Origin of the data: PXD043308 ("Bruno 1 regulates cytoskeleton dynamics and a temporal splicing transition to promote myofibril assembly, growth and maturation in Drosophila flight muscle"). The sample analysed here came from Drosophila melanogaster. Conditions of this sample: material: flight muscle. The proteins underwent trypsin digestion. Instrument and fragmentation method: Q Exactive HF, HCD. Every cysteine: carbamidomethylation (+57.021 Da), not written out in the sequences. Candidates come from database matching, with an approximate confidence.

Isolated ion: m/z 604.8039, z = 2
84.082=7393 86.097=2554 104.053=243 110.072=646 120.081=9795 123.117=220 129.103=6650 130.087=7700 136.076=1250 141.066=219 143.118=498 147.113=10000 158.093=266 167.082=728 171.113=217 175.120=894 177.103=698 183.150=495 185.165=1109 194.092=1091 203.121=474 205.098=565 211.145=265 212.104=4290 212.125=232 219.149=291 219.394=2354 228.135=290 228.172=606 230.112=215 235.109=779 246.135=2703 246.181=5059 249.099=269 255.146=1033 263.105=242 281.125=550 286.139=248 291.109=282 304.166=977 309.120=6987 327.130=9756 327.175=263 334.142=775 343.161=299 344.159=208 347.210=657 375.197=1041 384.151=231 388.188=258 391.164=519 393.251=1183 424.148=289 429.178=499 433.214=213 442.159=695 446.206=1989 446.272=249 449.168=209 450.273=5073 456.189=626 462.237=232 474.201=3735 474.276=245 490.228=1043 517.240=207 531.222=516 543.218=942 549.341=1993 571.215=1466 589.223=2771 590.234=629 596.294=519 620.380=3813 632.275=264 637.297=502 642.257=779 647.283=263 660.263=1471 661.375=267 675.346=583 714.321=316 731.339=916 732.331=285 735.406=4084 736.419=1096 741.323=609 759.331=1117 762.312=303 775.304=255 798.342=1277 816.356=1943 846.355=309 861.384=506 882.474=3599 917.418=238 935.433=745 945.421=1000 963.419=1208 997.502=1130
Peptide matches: {"NPDFIFDVNK": "75%", "NPDFIFDNVK": "5%"}
Measured neutral mass: 1207.593 Da
What each peak is (top candidate):
y(1) +K 147.113
y(6) 735.406
y(7) +F 882.474
y(8) +D 997.502
b(2) +NP 212.104
b(3) +D 327.130
b(4) +F 474.201
y(1)-H2O 129.103
y(1)-NH3 130.087
b(2)-H2O 194.092
b(3)-H2O 309.120
b(4)-H2O 456.189
a(4) 446.206
precursor-NH3^2 596.294
DF-CO internal 235.109
DF internal 263.105
K-NH3 immonium 84.082
L/I immonium 86.097
F immonium 120.081